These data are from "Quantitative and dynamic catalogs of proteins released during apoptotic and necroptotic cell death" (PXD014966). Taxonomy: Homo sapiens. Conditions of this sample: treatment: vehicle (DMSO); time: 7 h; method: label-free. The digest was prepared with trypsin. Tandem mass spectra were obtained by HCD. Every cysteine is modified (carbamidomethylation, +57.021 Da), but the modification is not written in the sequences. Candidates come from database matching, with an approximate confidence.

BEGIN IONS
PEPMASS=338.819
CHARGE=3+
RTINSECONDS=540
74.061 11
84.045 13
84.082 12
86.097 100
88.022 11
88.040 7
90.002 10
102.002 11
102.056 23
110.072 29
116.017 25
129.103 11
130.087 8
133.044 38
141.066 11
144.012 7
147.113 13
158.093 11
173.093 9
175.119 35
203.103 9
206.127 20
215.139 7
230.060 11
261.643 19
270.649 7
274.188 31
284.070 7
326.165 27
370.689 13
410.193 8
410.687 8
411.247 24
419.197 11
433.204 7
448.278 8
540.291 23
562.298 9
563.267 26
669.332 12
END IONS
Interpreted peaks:
immonium E-H2O 84.05
immonium E 102.06
immonium H 110.07
a1 133.04
y1-NH3 158.09
y1 175.12
y3^2 206.13
y4-H2O^2 261.64
y4^2 270.65
y2 274.19
y5-H2O^2 326.17
y6^2 370.69
y3 411.25
y7-NH3^2 419.20
y4 540.29
y5 669.33
Proposed peptide: CNAEEHVR
Certainty: 99%
Chemical formula: C39H63N15O15S | Bonds covered: 6 of 7 | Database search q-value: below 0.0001 | From protein: Lysosome-associated membrane glycoprotein 1 (LAMP1, P11279) | Precursor neutral mass: 1013.435 Da